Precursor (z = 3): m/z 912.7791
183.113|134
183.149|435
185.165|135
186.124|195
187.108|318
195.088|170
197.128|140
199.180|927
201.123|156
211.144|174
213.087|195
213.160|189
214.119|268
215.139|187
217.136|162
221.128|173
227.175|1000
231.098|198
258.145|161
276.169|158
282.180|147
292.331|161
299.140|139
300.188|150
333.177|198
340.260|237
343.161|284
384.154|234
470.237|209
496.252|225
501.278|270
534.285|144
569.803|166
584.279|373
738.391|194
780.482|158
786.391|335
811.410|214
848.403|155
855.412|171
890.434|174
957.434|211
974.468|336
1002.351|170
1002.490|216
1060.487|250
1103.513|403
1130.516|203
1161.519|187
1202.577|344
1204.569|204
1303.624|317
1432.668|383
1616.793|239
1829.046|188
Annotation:
mz,ion
333.18,y3 +GEK
470.24,y4 +H
584.28,y5 +N
811.41,y7 +LN
974.47,y8 +Y
1103.51,y9 +E
1202.58,y10 +V
1303.62,y11 +T
1432.67,y12 +E
1616.79,y14 +AL
227.18,b2 +II
340.26,b3 +I
258.15,y2-H2O
957.43,y8-NH3
199.18,a2
183.11,TV-H2O internal
195.09,HG internal
201.12,TV internal
213.09,ET-H2O internal
231.10,ET internal
Call: IIIMM[Oxidation]GSGAETALETVEYLNNHGEK
Confidence: more likely than not, 65%
Close rivals: IIIM[Oxidation]MGSGAETALETVEYLNNHGEK (less likely, 35%)
Protein match: Pyruvate flavodoxin/ferrodoxin oxidoreductase (nifJ, Q8KC02)
Location: 272-296
Taxon: Chlorobaculum tepidum

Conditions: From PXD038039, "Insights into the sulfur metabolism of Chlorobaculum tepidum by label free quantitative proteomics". Source species: Chlorobaculum tepidum TLS. Experimental condition: material: whole cell lysate; time: 20 hours post incubation. The protease here was trypsin. Fragmentation = HCD.